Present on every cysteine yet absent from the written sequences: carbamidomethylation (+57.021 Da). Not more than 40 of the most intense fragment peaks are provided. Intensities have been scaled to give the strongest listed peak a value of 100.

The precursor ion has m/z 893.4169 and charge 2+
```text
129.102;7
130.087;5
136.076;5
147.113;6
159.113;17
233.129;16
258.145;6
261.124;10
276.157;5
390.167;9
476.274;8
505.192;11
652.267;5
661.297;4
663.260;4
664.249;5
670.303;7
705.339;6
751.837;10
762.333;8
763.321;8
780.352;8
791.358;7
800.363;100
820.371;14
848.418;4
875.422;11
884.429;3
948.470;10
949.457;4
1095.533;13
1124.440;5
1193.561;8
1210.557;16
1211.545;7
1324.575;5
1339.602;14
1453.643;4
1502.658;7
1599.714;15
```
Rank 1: SVPYEDFKDNDSLEK
Certainty: 0.90
Competing matches: none in contention
Theoretical neutral mass: 1784.8105 Da; Mass error: +4.9 ppm; Intensity explained: 80%; From protein: NADH-quinone oxidoreductase subunit B (nuoB, D8DWP0); Residues: 11-25; Species: Segatella baroniae; Neutral mass: 1784.819 Da
Annotated peaks: 800.363 (y13++), 159.113 (a2), 1210.557 (y10), 233.129 (internal PY-CO), 1599.714 (y13), 1339.602 (y11), 820.371 (y7), 1095.533 (y9), 505.192 (internal PYED), 948.470 (y8), 261.124 (internal PY), 751.837 (y12++), 390.167 (internal PYE), 476.274 (y4), 780.352 (internal PYEDFK), 791.358 (y13-H2O++), 670.303 (y11++), 1502.658 (y12), 129.102 (y1-H2O), 147.113 (y1), 705.339 (y6), 258.145 (y2-H2O), 276.157 (y2), 130.087 (y1-NH3), 136.076 (imm Y), 661.297 (y11-H2O++)

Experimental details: The sample is from Segatella baroniae B14. Protein extraction, SDS-PAGE, in-gel tryptic digest, STAGE tips; nano-LC (C18, 110 min gradient) on Q Exactive HF-X, label-free quantification with MaxQuant. Sample details: strain: B14; material: cells; medium: M2-B. Peptides were generated by digestion with trypsin. MS2 fragmentation method: HCD.